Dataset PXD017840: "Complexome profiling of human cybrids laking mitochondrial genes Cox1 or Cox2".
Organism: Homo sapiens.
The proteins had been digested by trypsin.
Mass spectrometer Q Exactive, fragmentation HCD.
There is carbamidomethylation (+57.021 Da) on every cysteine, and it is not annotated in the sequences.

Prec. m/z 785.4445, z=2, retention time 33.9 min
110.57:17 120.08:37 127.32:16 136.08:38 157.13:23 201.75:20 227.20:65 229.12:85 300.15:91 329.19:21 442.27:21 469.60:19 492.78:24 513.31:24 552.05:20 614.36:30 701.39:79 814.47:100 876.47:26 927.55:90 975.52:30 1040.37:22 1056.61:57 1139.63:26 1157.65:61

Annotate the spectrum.
y8	814.47
b3	300.15
y9	927.55
b2	229.12
y7	701.39
y11	1157.65
y10	1056.61
y6	614.36
y11-18	1139.63
y5	513.31
y4	442.27
y3	329.19

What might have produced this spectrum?
LDALTELLSTALGPR
Chance of being right: 99%

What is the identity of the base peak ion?
The peak at m/z 814.47 comes from y8, that is, the last 8 residues (LSTALGPR), charge 1+.

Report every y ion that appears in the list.
y3, y4, y5, y6, y7, y8, y9, y10 and y11.